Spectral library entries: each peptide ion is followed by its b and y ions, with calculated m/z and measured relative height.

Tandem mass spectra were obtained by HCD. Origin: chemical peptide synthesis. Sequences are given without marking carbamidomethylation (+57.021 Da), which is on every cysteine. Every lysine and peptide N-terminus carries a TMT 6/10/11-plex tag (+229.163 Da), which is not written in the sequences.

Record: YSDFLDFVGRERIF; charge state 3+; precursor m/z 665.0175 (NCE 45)
166.09; 13 y1 / 393.23; 13 b1 / 435.27; 9 y3 / 438.76; 16 y7^2 / 480.27; 8 b2 / 512.29; 23 y8^2 / 564.31; 5 y4 / 569.80; 7 y9^2 / 595.29; 100 b3 / 626.35; 5 y10^2 /
699.88; 5 y11^2 / 715.37; 4 b10^2 / 742.36; 34 b4 / 855.45; 4 b5 / 876.51; 8 y7 / 970.47; 20 b6

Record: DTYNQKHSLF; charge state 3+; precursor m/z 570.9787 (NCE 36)
166.09; 7 y1 / 345.20; 6 b1 / 446.24; 18 b2 / 503.26; 3 y4 / 604.84; 100 b6^2 / 609.31; 20 b3 / 673.37; 9 b7^2 / 716.88; 2 b8^2 / 723.35; 16 b4 / 851.41; 9 b5 /
860.52; 3 y5

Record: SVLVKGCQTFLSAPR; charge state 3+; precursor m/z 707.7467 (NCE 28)
175.12; 100 y1 / 272.17; 50 y2 / 317.20; 75 b1 / 416.27; 75 b2 / 430.24; 50 y4 / 493.34; 100 b5^2 / 521.85; 50 b6^2 / 529.35; 75 b3 / 601.87; 75 b7^2 / 628.42; 50 b4 /
665.90; 100 b8^2 / 690.39; 100 y6 / 716.42; 75 b9^2 / 747.41; 75 y11^2 / 789.96; 75 b10^2 / 796.94; 50 y12^2 / 846.50; 100 b11^2 / 853.48; 100 y13^2 / 890.02; 75 b12^2 / 903.02; 75 y14^2 /
925.53; 75 b13^2 / 1136.55; 50 y10

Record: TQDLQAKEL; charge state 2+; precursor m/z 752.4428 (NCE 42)
331.22; 36 b1 / 459.28; 17 b2 / 574.30; 100 b3 / 618.40; 19 y3 / 622.37; 6 b7^2 / 686.90; 3 b8^2 / 687.39; 25 b4 / 689.44; 19 y4 / 815.45; 28 b5 / 817.50; 11 y5 /
886.48; 11 b6 / 930.58; 10 y6 / 1045.61; 3 y7 / 1173.67; 3 y8

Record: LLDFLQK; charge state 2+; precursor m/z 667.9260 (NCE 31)
343.25; 44 b1 / 376.28; 31 y1 / 456.34; 27 b2 / 504.33; 23 y2 / 571.37; 100 b3 / 617.42; 20 y3 / 718.43; 20 b4 / 764.49; 91 y4 / 831.52; 21 b5 / 879.51; 41 y5 /
959.58; 18 b6 / 992.60; 50 y6

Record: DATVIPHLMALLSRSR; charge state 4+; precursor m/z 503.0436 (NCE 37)
175.12; 5 y1 / 262.15; 3 y2 / 345.20; 4 b1 / 366.23; 2 y6^2 / 395.23; 29 y10^3 / 401.75; 5 y7^2 / 416.23; 8 b2 / 427.58; 24 y11^3 / 467.27; 26 y8^2 / 482.28; 3 b7^2 /
505.28; 3 y4 / 517.28; 66 b3 / 523.81; 58 y9^2 / 538.82; 2 b8^2 / 583.34; 3 b14^3 / 592.34; 43 y10^2 / 616.35; 94 b4 / 618.37; 8 y5 / 639.86; 2 b10^2 / 640.87; 100 y11^2 /
697.41; 4 y12^2 / 729.43; 29 b5 / 731.45; 3 y6 / 802.49; 4 y7 / 933.53; 7 y8 / 1046.61; 5 y9

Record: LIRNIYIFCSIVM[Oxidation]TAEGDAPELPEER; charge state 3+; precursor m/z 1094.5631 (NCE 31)
175.12; 30 y1 / 304.16; 16 y2 / 343.25; 9 b1 / 435.22; 8 y7^2 / 501.82; 8 b6^2 / 530.26; 81 y4 / 558.36; 16 b7^2 / 631.89; 11 b8^2 / 643.34; 20 y5 / 711.91; 30 b9^2 /
755.43; 79 b10^2 / 811.97; 73 b11^2 / 839.57; 10 b5 / 861.50; 100 b12^2 / 869.44; 92 y7 / 935.02; 65 b13^2 / 940.47; 90 y8 / 985.54; 39 b14^2 / 1021.06; 25 b15^2 / 1055.50; 15 y9 /
1085.58; 58 b16^2 / 1112.52; 75 y10 / 1114.09; 10 b17^2 / 1115.71; 26 b7 / 1171.61; 36 b18^2 / 1207.13; 36 b19^2 / 1241.56; 60 y11 / 1262.78; 20 b8 / 1312.60; 40 y12 / 1320.17; 14 b21^2 /
1376.72; 26 b22^2 / 1413.65; 34 y13 / 1560.68; 14 y14 / 1622.93; 18 b11 / 1722.00; 11 b12

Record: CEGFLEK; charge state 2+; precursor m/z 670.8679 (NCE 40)
376.28; 95 y1 / 390.20; 87 b1 / 505.32; 54 y2 / 519.24; 67 b2 / 576.26; 91 b3 / 618.40; 34 y3 / 723.33; 100 b4 / 765.47; 13 y4 / 822.49; 35 y5 / 836.42; 43 b5 /
951.53; 15 y6 / 965.46; 30 b6

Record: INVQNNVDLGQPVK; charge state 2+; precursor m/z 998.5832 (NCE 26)
343.25; 28 b1 / 376.28; 58 y1 / 457.30; 17 b2 / 475.34; 2 y2 / 556.37; 24 b3 / 572.40; 100 y3 / 684.42; 22 b4 / 700.46; 7 y4 / 757.48; 25 y5 / 798.47; 15 b5 /
827.46; 2 y13^2 / 870.56; 48 y6 / 912.51; 13 b6 / 985.59; 23 y7 / 1011.58; 18 b7 / 1084.66; 7 y8 / 1126.61; 50 b8 / 1198.70; 6 y9 / 1239.69; 16 b9 / 1296.71; 10 b10 /
1312.74; 10 y10 / 1424.77; 39 b11 / 1440.80; 11 y11 / 1539.87; 5 y12 / 1620.89; 10 b13 / 1653.91; 9 y13